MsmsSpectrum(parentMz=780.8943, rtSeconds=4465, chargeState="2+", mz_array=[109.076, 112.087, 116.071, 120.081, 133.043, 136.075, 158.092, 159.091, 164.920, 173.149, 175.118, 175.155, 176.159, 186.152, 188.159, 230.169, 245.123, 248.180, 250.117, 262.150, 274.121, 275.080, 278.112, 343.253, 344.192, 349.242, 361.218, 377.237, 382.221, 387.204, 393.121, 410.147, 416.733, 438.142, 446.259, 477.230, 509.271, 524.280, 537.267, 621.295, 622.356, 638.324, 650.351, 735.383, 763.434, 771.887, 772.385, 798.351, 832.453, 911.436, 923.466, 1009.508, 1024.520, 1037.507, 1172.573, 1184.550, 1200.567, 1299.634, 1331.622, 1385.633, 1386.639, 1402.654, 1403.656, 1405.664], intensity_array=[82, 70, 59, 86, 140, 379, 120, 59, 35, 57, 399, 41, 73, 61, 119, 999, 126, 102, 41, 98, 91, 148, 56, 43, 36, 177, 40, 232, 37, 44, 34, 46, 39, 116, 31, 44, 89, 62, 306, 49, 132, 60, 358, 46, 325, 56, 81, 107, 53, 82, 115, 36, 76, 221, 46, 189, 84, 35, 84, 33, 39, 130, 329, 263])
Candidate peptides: {"[TMT6plex]-FC[Carbamidomethyl]LIC[Carbamidomethyl]NYVSR": "99%"}
Molecular formula: C66[13C]4H110N17[15N]O18S2; Protein: Replication factor C subunit 4 (Rfc4, Q99J62); Taxon: Mus musculus; Observed mass: 1559.774 Da; Order taken from the database: none
Peaks accounted for: y1 (175.12), y2 (262.15), y3 (361.22), y4 (524.28), y5 (638.32), y6 (798.35), y7 (911.44), y8 (1024.52), y9 (1184.55), b1 (377.24), b2 (537.27), b3 (650.35), b4 (763.43), b5 (923.47), b6 (1037.51), b7 (1200.57), b8 (1299.63), y1-NH3 (158.09), y2-NH3 (245.12), y3-NH3 (344.19), y5-NH3 (621.30), a1 (349.24), a2 (509.27), a3 (622.36), a6 (1009.51), a7 (1172.57), prec-H2O²⁺ (771.89), prec-NH3²⁺ (772.39), int(NY-CO) (250.12), int(C[Carbamidomethyl]L) (274.12), int(C[Carbamidomethyl]N) (275.08), int(NY) (278.11), int(C[Carbamidomethyl]LI) (387.20), int(C[Carbamidomethyl]NY) (438.14), imm R-NH3 (112.09), imm F (120.08), imm C(cam) (133.04), imm Y (136.08), cleaved tag (230.17)

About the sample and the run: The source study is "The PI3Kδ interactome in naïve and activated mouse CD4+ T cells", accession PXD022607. organism=Mus musculus. Sample details: material: CD4+ T cell blasts; extract: streptavidin affinity purification; mixed: p110δ-AviTag vs control pull-down, unstimulated vs TCR-stimulated. Proteins were digested with trypsin. Instrument: Q Exactive Plus; fragmentation: HCD.